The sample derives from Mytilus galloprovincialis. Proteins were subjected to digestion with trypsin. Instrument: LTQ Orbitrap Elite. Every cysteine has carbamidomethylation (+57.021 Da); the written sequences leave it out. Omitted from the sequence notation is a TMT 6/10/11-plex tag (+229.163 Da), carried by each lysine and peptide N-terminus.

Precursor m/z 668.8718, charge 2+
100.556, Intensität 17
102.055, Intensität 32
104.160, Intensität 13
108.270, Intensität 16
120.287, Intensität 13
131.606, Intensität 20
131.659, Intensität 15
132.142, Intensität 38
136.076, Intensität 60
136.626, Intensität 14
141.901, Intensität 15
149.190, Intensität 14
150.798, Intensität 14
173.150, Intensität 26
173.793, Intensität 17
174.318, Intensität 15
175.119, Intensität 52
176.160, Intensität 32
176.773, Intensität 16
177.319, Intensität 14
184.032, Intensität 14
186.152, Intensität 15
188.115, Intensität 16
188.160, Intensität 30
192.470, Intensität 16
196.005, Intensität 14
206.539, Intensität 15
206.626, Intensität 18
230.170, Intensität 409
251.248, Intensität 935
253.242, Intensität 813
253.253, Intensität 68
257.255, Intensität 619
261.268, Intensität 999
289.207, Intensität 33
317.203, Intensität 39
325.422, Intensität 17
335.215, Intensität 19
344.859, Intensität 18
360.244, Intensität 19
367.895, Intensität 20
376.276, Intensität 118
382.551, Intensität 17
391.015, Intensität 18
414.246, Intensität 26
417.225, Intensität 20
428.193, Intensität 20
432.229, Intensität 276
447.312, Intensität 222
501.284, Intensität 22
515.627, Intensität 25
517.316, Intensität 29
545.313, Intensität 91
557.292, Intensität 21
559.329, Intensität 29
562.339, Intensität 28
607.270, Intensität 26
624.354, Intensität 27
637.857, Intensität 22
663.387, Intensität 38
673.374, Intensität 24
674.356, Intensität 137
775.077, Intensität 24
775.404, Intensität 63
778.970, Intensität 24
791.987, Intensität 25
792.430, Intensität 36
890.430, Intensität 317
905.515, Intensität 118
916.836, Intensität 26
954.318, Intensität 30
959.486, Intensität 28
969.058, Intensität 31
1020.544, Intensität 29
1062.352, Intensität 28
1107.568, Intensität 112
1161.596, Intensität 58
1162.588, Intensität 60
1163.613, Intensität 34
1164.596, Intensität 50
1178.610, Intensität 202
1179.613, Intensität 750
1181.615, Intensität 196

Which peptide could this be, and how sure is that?
- SDLETDAK (prob. 99%)

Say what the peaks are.
102.055: Imm-E; 230.170: intact tag; 289.207: a1; 317.203: b1; 376.276: y1; 432.229: b2; 447.312: y2; 517.316: a3; 545.313: b3; 562.339: y3; 663.387: y4; 674.356: b4; 775.404: b5; 792.430: y5; 890.430: b6; 905.515: y6; 1020.544: y7

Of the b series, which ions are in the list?
b1, b2, b3, b4, b5 and b6.

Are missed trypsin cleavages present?
Count: 0.

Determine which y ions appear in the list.
y1, y2, y3, y4, y5, y6 and y7.